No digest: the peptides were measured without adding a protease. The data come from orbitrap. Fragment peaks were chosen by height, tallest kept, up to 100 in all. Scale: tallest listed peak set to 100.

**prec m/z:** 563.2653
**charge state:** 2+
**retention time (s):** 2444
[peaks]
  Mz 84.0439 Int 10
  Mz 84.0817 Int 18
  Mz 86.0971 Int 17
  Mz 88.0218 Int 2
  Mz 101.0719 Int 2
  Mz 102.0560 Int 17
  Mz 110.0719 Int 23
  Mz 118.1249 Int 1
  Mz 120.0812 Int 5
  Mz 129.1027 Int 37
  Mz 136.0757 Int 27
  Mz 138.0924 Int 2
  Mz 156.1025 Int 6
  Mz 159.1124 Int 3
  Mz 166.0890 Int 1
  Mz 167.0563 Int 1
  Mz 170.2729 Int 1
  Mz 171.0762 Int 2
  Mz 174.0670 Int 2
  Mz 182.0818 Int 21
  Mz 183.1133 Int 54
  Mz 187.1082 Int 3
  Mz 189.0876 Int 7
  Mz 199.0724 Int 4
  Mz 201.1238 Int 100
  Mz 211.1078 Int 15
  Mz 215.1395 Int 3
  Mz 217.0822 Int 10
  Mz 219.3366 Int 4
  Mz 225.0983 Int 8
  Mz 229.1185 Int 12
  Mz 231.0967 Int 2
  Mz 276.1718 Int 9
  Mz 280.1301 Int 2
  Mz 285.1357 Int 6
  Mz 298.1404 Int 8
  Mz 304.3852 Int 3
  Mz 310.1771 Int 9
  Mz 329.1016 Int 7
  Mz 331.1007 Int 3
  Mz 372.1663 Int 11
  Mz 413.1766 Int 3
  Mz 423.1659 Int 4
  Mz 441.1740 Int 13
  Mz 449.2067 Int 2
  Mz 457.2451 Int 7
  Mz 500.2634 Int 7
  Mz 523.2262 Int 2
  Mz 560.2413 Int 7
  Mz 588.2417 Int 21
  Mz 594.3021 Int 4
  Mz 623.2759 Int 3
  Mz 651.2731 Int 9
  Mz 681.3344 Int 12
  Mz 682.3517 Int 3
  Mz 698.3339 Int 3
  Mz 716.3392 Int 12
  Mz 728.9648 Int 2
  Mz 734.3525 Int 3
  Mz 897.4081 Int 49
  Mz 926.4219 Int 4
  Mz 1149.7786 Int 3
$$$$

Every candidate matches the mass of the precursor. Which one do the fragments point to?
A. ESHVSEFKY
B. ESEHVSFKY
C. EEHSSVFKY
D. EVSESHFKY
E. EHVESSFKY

The answer is EVSESHFKY, option D. The counts of b and y ions that match are 4 for A, 4 for B, 3 for C, 8 for D and 3 for E.

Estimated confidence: 99%
Fragment annotation: a2 201.1238, y7 897.4081, immonium Y 136.0757, immonium H 110.0719, y1 182.0818, immonium K-NH3 84.0817, a1 102.0560, b2-H2O 211.1078, internal SESH 441.1740, y5 681.3344, b2 229.1185, internal SHF 372.1663, internal SE 217.0822, immonium E-H2O 84.0439, b6-H2O 651.2731, internal FK 276.1718, y2 310.1771, internal SH 225.0983, b3-H2O 298.1404, y3 457.2451, internal SE-CO 189.0876, internal SHFK 500.2634, internal HF 285.1357, immonium F 120.0812, internal SE-H2O 199.0724, y4 594.3021, internal VS-CO 159.1124, internal VS 187.1082, y7^2 449.2067